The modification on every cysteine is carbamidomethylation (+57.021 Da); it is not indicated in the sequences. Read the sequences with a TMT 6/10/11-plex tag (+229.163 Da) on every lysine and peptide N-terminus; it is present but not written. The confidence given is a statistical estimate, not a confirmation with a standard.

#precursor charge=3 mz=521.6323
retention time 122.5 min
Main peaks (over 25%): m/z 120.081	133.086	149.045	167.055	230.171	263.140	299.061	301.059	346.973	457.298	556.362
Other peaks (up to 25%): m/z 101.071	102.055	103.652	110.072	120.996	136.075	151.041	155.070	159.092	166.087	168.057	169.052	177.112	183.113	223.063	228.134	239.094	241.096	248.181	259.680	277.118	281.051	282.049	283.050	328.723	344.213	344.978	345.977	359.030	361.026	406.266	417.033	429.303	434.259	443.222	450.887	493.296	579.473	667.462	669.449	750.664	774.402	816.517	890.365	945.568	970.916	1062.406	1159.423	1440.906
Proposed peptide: NLVIFEVQQPF
Est. probability: 0.99
PTMs: only the fixed ones; Formula: C72[13C]4H116N15[15N]O19; Error: +2.8 ppm; From protein: Serpin family G member 1 (SERPING1, A0A8P0NZC4); Location: 595-605; Organism: Canis lupus; Cleavage: one end was not made by the enzyme; Residues the ladder does not order: V7-Q9
Marked peaks: {"101.071": "imm Q", "102.055": "imm E", "120.081": "imm F", "166.087": "y1", "230.171": "tag ion", "263.140": "y2", "344.213": "b1", "429.303": "a2", "457.298": "b2", "556.362": "b3", "669.449": "b4", "816.517": "b5", "945.568": "b6"}

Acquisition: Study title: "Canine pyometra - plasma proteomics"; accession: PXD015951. The analysed material came from Canis lupus familiaris. Recorded for this sample: material: blood plasma. Protease for the digest: trypsin. Spectra were acquired on Q Exactive Plus.